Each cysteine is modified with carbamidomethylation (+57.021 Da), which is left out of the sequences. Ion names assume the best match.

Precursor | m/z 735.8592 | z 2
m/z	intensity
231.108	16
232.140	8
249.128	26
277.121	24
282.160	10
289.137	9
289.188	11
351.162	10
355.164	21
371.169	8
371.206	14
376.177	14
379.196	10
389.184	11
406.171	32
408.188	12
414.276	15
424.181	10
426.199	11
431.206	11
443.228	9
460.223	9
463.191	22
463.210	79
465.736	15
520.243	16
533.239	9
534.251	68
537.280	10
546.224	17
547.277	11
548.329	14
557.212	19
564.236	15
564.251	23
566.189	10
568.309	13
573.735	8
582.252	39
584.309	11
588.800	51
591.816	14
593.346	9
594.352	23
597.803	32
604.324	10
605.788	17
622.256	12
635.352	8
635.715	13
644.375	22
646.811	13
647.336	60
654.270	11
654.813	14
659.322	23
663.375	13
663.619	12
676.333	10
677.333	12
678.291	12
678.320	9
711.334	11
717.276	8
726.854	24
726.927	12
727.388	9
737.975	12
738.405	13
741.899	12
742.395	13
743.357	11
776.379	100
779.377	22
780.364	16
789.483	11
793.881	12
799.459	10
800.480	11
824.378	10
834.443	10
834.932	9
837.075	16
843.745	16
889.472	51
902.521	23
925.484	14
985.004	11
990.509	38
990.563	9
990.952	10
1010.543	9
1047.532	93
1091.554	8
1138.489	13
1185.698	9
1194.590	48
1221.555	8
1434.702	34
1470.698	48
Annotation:
376.177 → y(4)
463.210 → y(5) +S
534.251 → y(6) +A
647.336 → y(7) +L
776.379 → y(8) +E
889.472 → y(9) +I
990.509 → y(10) +T
1047.532 → y(11) +G
1194.590 → y(12) +F
597.803 → y(12)++
277.121 → b(2) +EF
424.181 → b(3) +F
582.252 → b(5) +GT
824.378 → b(7) +IE
588.800 → y(12)-H2O++
406.171 → b(3)-H2O
463.191 → b(4)-H2O
564.251 → b(5)-H2O
677.333 → b(6)-H2O
249.128 → a(2)
726.854 → precursor-H2O++
Hits:
* EFFGTIELASGGDK [very strong]
Modified residues: none | Elemental formula: C66H99N15O23 | Share of listed intensity explained: 45% | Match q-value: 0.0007 | Protein: Porin (SAMN05444388_101124, A0A1M5FVJ1) | Protein's organism: Flavobacterium johnsoniae | Precursor neutral mass: 1469.704 Da | Order not shown by the fragments: E1-F2, G11-K14

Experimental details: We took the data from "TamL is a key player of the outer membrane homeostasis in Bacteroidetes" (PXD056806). Origin (species): Flavobacterium johnsoniae. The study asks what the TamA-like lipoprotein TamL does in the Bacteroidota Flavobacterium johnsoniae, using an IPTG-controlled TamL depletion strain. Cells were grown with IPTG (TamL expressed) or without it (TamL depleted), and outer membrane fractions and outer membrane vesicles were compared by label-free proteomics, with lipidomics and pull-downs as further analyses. Experimental condition: medium: CYE medium. Proteins were cut into peptides with trypsin. Acquisition was done on timsTOF Pro.